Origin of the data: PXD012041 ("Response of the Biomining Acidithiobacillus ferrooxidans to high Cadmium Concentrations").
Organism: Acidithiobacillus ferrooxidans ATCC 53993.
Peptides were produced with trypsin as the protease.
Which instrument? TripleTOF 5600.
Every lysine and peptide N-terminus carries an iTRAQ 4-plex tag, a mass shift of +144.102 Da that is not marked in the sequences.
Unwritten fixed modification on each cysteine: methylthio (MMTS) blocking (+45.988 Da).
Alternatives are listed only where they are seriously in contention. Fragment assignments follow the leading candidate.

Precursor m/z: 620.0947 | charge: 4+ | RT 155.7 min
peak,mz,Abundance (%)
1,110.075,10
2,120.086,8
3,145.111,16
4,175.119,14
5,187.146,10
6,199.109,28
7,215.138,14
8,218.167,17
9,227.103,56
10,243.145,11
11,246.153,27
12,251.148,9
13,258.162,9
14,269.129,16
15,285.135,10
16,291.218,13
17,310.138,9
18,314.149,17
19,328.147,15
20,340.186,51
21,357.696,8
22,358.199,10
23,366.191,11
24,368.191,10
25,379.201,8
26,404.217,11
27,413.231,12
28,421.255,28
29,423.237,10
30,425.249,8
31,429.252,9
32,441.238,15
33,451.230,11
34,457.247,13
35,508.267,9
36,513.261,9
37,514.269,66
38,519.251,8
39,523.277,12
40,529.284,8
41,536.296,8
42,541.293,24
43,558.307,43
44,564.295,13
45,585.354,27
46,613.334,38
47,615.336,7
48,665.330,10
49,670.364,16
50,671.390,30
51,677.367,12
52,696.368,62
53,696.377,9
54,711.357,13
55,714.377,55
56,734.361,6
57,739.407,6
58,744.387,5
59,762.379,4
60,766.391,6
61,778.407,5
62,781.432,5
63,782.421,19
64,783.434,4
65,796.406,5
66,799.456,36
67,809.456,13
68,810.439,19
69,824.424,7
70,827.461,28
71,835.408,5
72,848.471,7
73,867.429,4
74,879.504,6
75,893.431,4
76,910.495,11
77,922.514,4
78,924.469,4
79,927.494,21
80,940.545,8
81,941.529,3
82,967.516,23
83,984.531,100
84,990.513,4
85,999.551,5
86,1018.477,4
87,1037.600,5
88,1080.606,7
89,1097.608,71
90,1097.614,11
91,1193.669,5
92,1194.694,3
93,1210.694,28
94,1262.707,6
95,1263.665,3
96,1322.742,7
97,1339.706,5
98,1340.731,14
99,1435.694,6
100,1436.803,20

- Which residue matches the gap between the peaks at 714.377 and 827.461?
  The two peaks differ by 113.084; this matches leucine or isoleucine (L/I), residue mass 113.084.

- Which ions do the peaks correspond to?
  175.119 (y1); 215.138 (int. TL); 246.153 (b1); 251.148 (int. LH); 310.138 (int. TPE-H2O); 328.147 (int. TPE); 340.186 (int. PEL); 368.191 (int. PNGV); 379.201 (int. QLH); 404.217 (y3-NH3); 421.255 (y3); 429.252 (a3); 457.247 (b3); 514.269 (b4); 541.293 (y4-NH3); 558.307 (y4); 613.334 (b5); 670.364 (y11²⁺); 671.390 (y5); 696.377 (b6-H2O); 714.377 (b6); 782.421 (y6-NH3); 799.456 (y6); 809.456 (b7-H2O); 810.439 (b7-NH3); 827.461 (b7); 910.495 (y7-NH3); 927.494 (y7); 940.545 (b8); 967.516 (y8-NH3); 984.531 (y8); 1080.606 (y9-NH3); 1097.614 (y9); 1193.669 (y10-NH3); 1210.694 (y10); 1436.803 (y12)

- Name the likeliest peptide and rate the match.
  {"TPNGVTLITPELLGQQLHFVR": "almost certain"}

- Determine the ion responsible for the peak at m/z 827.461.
  m/z 827.461 is assigned as b7, that is, the first 7 residues (TPNGVTL), charge 1+.

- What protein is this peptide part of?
  Glucose-1-phosphate adenylyltransferase (glgC, A0A179BBB7), residues 415 to 435.

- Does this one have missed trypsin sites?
  No.